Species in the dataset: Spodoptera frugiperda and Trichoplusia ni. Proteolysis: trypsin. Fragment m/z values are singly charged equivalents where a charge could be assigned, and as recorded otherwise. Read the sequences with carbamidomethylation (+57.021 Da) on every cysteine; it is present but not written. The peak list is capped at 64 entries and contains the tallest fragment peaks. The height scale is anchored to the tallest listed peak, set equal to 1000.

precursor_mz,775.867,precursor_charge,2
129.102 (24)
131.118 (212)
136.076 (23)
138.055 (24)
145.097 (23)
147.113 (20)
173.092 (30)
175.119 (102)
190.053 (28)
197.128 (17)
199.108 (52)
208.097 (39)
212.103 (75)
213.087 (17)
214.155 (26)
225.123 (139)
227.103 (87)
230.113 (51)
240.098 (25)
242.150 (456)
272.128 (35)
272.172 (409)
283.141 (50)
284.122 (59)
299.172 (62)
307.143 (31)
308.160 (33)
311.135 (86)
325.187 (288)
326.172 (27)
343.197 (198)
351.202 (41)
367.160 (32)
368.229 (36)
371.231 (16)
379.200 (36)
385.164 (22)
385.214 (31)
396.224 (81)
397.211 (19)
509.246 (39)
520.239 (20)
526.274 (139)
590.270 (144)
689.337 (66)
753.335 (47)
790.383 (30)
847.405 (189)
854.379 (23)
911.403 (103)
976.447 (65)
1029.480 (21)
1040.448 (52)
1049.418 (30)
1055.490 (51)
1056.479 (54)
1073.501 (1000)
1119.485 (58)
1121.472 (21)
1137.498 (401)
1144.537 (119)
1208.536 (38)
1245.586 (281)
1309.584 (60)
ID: LQTAPEGTYPNGM[Oxidation]R
Confidence: secure
Modified residues: oxidation on M13 | Chemical formula: C65H103N19O23S | Calculated monoisotopic mass: 1549.7195 Da | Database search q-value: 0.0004 | Residues whose order the peaks leave open: L1-Q2, P10-M13
Fragment ions:
m/z 136.076: imm Y
m/z 175.119: y1
m/z 214.155: a2
m/z 225.123: b2-NH3
m/z 242.150: b2
m/z 284.122: PEG internal
m/z 325.187: b3-H2O
m/z 326.172: b3-NH3
m/z 343.197: b3
m/z 396.224: b4-H2O
m/z 397.211: b4-NH3
m/z 526.274: y5-CH4SO
m/z 590.270: y5
m/z 689.337: y6-CH4SO
m/z 753.335: y6
m/z 790.383: y7-CH4SO
m/z 847.405: y8-CH4SO
m/z 854.379: y7
m/z 911.403: y8
m/z 976.447: y9-CH4SO
m/z 1040.448: y9
m/z 1073.501: y10-CH4SO
m/z 1119.485: y10-H2O
m/z 1137.498: y10
m/z 1144.537: y11-CH4SO
m/z 1208.536: y11
m/z 1245.586: y12-CH4SO
m/z 1309.584: y12